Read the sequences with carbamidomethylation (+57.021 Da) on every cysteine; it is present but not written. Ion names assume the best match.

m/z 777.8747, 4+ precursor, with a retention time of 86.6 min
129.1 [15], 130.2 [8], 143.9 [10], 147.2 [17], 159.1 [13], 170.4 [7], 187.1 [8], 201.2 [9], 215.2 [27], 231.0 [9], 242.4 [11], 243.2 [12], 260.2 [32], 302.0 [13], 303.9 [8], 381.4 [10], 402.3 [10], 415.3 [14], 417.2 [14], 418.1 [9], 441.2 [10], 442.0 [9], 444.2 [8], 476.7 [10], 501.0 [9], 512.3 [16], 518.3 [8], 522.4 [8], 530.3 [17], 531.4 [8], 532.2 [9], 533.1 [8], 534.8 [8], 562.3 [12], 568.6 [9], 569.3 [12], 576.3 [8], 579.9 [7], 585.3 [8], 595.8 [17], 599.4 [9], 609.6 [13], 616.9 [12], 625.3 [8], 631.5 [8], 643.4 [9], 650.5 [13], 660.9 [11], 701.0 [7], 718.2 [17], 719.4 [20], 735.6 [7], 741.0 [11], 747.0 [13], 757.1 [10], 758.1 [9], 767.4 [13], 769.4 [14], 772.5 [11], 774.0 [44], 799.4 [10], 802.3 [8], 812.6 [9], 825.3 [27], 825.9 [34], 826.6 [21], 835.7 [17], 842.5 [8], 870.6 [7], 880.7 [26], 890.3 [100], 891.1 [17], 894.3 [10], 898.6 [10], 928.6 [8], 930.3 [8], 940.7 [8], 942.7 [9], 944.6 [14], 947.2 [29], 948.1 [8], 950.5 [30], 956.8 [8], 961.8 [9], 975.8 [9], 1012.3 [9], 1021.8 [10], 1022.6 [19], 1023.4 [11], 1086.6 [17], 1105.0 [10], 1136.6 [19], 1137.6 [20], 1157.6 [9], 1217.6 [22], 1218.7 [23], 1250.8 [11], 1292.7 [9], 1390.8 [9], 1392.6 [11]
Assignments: 129.1 = y1-H2O, 147.2 = y1, 159.1 = W immonium, 243.2 = y2-NH3, 260.2 = y2, 444.2 = b3, 522.4 = y4, 609.6 = b10++, 650.5 = y5, 660.9 = y12++, 799.4 = b6, 890.3 = y16++, 950.5 = y8, 1012.3 = y18++, 1086.6 = b9, 1136.6 = y10, 1137.6 = b20++, 1217.6 = b10
Proposed sequence: WKEIELDDGMIEVDDAIDAN[Deamidated]GKQFDLK
Estimated probability: 0.98
Formula: C136H210N32O49S; Precursor mass error: +1.7 ppm; Bond coverage: 13 of 26; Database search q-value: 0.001

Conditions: The sample is from Methylorubrum extorquens PA1. The sample: strain: PA1; material: bacterial cells; setting: in planta (Arabidopsis thaliana phyllosphere). enzyme=trypsin. MS instrument: Orbitrap Fusion | fragmentation: HCD. Low-resolution MS/MS; allow 0.5 m/z on fragment masses.